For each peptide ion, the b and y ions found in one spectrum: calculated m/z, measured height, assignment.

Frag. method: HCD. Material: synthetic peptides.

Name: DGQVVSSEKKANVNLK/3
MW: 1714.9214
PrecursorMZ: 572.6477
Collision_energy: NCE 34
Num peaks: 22
147.113 170 y1
173.056 250 b2
260.197 120 y2
301.114 609 b3
374.240 110 y3
393.745 30 y7++
400.183 140 b4
457.793 140 y8++
473.308 30 y4
522.314 60 y9++
565.830 180 y10++
587.351 80 y5
609.346 819 y11++
658.388 180 y6
658.880 999 y12++
708.414 729 y13++
772.444 50 y14++
786.483 180 y7
914.578 60 y8
1043.621 30 y9
1130.653 30 y10
1217.685 50 y11

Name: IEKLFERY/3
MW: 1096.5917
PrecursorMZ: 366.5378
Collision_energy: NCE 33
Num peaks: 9
182.081 50 y1
243.134 10 b2
338.182 160 y2
371.229 90 b3
428.240 50 y6++
467.225 300 y3
614.293 879 y4
727.377 999 y5
855.472 20 y6

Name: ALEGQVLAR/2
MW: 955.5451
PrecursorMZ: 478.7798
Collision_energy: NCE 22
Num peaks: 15
175.119 40 y1
185.128 539 b2
246.156 120 y2
314.171 100 b3
359.240 170 y3
371.193 20 b4
386.719 120 y7++
443.261 130 y8++
458.309 150 y4
499.251 30 b5
586.367 80 y5
598.320 40 b6
643.389 549 y6
711.404 20 b7
772.431 999 y7

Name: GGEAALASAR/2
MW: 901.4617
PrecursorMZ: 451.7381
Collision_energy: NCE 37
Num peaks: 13
115.050 440 b2
175.119 330 y1
244.093 519 b3
246.156 80 y2
259.158 10 y5++
315.130 190 b4
333.188 300 y3
386.167 60 b5
404.225 949 y4
517.309 999 y5
588.346 979 y6
659.383 599 y7
788.426 30 y8

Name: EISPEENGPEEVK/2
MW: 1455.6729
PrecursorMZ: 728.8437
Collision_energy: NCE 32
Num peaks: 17
147.113 190 y1
243.134 250 b2
246.181 220 y2
330.166 70 b3
375.224 70 y3
504.266 10 y4
556.261 50 b5
564.264 999 y10++
601.319 150 y5
607.780 310 y11++
658.341 320 y6
772.384 290 y7
901.426 320 y8
953.421 10 b9
1030.469 230 y9
1127.521 549 y10
1214.554 340 y11

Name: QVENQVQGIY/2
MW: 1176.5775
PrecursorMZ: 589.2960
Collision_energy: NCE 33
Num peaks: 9
182.081 999 y1
228.134 180 b2
295.165 160 y2
357.177 100 b3
471.220 300 b4
599.278 859 b5
698.347 320 b6
826.405 90 b7
883.427 470 b8

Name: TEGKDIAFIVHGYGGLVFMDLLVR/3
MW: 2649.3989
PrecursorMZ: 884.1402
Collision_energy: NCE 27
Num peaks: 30
175.119 290 y1
231.098 314 b2
500.355 221 y4
606.325 430 b11++
634.835 337 b12++
715.362 244 b7
716.367 430 b13++
744.878 174 b14++
746.423 337 y6
773.388 174 b15++
788.919 976 y14++
829.930 349 b16++
838.453 267 y15++
862.430 197 b8
879.465 314 b17++
893.491 616 y7
968.529 302 y17++
975.515 314 b9
992.560 407 y8
1004.048 616 y18++
1060.590 314 y19++
1074.583 593 b10
1105.644 349 y9
1118.103 999 y20++
1162.665 290 y10
1210.662 337 y22++
1219.687 813 y11
1382.750 302 y12
1439.771 779 y13
1576.830 256 y14

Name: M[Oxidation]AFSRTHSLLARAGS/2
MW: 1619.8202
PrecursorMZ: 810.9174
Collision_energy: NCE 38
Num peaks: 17
219.080 160 b2
366.148 110 b3
390.210 210 y4
456.257 140 y9++
461.247 340 y5
467.714 250 b8++
506.780 70 y10++
574.331 280 y6
580.798 80 b10++
584.831 250 y11++
628.347 230 y12++
687.415 220 y7
701.881 100 y13++
737.400 999 y14++
774.447 729 y8
911.506 829 y9
1012.553 779 y10

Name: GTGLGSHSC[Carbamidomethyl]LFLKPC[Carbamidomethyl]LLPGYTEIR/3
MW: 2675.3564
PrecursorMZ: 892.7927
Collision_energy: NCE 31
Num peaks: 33
159.076 10 b2
175.119 90 y1
216.098 20 b3
288.203 140 y2
329.182 10 b4
418.219 40 y7++
518.293 20 y4
610.294 70 b7
659.845 110 y11++
681.357 20 y5
697.326 40 b8
723.892 70 y12++
728.374 10 b14++
738.378 50 y6
835.431 999 y7
853.969 10 y14++
857.357 60 b9
864.932 10 b16++
921.474 30 b17++
948.515 190 y8
970.441 120 b10
990.526 20 y16++
1034.042 40 y17++
1061.599 110 y9
1102.571 10 y18++
1117.510 190 b11
1174.598 40 y20++
1221.630 70 y10
1230.594 210 b12
1318.682 619 y11
1358.688 50 b13
1446.777 50 y12
1559.861 10 y13